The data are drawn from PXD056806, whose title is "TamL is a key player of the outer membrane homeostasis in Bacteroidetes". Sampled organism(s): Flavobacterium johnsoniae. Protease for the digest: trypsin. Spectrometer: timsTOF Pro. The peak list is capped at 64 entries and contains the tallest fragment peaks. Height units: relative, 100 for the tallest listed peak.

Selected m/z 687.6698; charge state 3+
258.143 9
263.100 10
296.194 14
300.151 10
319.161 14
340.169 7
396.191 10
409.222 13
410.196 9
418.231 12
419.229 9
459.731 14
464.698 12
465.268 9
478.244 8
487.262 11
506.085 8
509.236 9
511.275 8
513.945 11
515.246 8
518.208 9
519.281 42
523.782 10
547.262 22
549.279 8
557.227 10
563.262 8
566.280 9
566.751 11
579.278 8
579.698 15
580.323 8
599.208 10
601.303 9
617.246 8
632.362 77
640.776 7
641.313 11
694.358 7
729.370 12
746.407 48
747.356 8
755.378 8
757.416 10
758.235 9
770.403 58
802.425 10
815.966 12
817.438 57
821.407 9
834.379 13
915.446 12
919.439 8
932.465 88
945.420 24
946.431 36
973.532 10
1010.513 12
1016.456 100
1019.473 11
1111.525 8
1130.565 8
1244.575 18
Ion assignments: 319.161 = y3; 418.231 = y4; 519.281 = y5; 632.362 = y6; 746.407 = y7; 817.438 = y8; 409.222 = y8 2+; 932.465 = y9; 410.196 = b4; 547.262 = b5; 945.420 = b8; 1016.456 = b9; 1244.575 = b11; 729.370 = y7-NH3; 915.446 = y9-NH3; 464.698 = b8-NH3 2+; 1111.525 = b10-H2O; 258.143 = internal-TVG
Peptide candidates:
1) (-17.03)-QLNAHPWDALDANLTVGDK (confidence 99%)
Modified residues: cyclisation to pyroglutamate on the N-terminus; Precursor mass error: -4.2 ppm; Intensity explained: 53%; Cleavages seen: 11 of 18; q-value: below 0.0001; From protein: 30S ribosomal protein S1 (SAMN05444388_11595, A0A1M6TFV7); Measured neutral mass: 2059.988 Da; Order not shown by the fragments: Q1-A4, P6-D8, G17-K19